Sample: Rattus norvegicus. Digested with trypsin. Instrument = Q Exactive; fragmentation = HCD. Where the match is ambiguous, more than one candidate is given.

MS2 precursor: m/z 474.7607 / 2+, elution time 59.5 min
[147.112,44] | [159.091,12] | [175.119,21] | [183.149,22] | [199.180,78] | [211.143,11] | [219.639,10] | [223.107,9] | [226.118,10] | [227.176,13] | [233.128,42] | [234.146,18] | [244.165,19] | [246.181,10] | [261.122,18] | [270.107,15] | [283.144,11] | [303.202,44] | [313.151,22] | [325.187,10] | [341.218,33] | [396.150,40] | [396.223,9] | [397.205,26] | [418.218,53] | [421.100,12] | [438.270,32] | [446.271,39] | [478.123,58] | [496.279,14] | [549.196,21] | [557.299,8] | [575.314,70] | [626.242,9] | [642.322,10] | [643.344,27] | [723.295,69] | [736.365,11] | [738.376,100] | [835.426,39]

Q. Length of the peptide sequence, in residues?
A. 8 amino acid residues.

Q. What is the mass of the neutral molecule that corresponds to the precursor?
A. 947.507 Da = 2 × (m/z − 1.00728).

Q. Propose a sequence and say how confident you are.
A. {"LPYEGLTR": "99%"}

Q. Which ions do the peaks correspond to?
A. y1 (175.12), y4 (446.27), y5 (575.31), y6 (738.38), y7 (835.43), y7²⁺ (418.22), b2 (211.14), y5-H2O (557.30), a2 (183.15)

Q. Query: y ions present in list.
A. y1, y4, y5, y6 and y7.

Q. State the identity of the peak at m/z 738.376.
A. The signal at m/z 738.376 is annotated y6: the last 6 residues (YEGLTR), charge 1+.

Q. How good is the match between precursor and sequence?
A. The calculated m/z equals 474.7611; accordingly, the error equals -0.8 ppm.